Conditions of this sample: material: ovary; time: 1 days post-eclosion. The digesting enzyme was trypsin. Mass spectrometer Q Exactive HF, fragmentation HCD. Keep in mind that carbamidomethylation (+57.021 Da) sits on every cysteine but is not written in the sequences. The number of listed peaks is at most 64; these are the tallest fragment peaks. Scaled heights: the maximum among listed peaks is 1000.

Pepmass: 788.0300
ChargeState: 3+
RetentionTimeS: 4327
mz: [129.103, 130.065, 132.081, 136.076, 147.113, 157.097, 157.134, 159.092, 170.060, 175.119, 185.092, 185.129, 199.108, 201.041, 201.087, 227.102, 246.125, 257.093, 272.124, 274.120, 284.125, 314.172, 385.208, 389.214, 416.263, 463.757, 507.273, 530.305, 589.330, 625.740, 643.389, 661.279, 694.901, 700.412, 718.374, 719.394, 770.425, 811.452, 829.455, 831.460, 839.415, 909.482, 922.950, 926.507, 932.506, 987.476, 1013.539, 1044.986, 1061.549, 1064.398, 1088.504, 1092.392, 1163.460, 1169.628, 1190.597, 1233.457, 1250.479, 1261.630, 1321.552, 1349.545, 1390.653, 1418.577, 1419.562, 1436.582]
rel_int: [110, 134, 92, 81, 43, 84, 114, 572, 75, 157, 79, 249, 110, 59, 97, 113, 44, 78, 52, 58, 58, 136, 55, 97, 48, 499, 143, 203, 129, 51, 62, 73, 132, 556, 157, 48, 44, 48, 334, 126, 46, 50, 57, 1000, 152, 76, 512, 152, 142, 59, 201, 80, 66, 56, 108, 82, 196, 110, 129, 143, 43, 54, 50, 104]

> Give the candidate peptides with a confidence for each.
WSDECREETGVSPEGINQLR (confidence 0.99)

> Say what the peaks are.
129.103 int. GV-CO, 157.097 int. GV, 159.092 W immonium, 175.119 y1, 185.092 int. SP, 199.108 int. PE-CO, 227.102 int. PE, 246.125 a2, 274.120 b2, 284.125 int. PEG, 416.263 y3, 463.757 y8²⁺, 507.273 y9²⁺, 530.305 y4, 625.740 b10²⁺, 643.389 y5, 700.412 y6, 829.455 y7, 909.482 y8-NH3, 922.950 y16²⁺, 926.507 y8, 987.476 y17²⁺, 1013.539 y9, 1044.986 y18²⁺, 1088.504 y19²⁺, 1169.628 y11, 1233.457 b10-NH3, 1250.479 b10, 1321.552 a11, 1349.545 b11, 1418.577 b12-H2O, 1419.562 b12-NH3, 1436.582 b12
Likely also present: LAEAEETIESLNQK, charge 2, m/z 787.90; its peaks: 147.113 y1, 185.129 b2, 314.172 b3, 385.208 b4, 389.214 y3, 589.330 y5, 718.374 y6, 831.460 y7, 932.506 y8, 1061.549 y9, 1190.597 y10, 1261.630 y11